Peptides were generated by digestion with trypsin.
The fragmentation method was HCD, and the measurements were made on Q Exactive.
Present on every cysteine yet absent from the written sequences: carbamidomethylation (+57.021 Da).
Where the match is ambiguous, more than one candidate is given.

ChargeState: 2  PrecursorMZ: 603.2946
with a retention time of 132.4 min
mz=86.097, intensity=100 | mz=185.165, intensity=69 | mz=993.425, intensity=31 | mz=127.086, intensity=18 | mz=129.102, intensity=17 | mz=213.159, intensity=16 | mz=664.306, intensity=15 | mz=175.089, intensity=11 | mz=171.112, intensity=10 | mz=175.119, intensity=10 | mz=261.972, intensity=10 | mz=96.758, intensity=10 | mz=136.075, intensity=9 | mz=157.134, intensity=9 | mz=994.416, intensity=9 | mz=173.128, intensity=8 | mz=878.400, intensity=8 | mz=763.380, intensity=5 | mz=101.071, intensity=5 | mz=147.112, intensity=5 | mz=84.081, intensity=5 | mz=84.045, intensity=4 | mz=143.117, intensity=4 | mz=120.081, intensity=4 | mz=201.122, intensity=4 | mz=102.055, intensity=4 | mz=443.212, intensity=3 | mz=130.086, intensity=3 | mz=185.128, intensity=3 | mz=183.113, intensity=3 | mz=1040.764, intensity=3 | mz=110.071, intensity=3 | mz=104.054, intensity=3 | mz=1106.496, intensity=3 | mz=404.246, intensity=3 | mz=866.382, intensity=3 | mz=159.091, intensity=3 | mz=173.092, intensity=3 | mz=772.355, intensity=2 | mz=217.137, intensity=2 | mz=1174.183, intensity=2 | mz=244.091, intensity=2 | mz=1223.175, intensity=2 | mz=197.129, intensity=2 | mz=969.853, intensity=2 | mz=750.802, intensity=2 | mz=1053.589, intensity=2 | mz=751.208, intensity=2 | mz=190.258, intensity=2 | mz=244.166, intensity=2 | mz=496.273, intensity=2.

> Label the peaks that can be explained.
imm. E-H2O = 84.045, imm. L/I = 86.097, imm. E = 102.055, internal LS-CO = 173.128, y1 = 175.119, internal LS-H2O = 183.113, a2 = 185.165, internal LS = 201.122, b2 = 213.159, b4 = 443.212, y5 = 664.306, y6 = 763.380, y7 = 878.400, y8 = 993.425, y9 = 1106.496

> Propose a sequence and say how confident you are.
- VIDDVCELSR - 99%

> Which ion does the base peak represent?
It is imm. L/I at m/z 86.097: the immonium ion of leucine or isoleucine.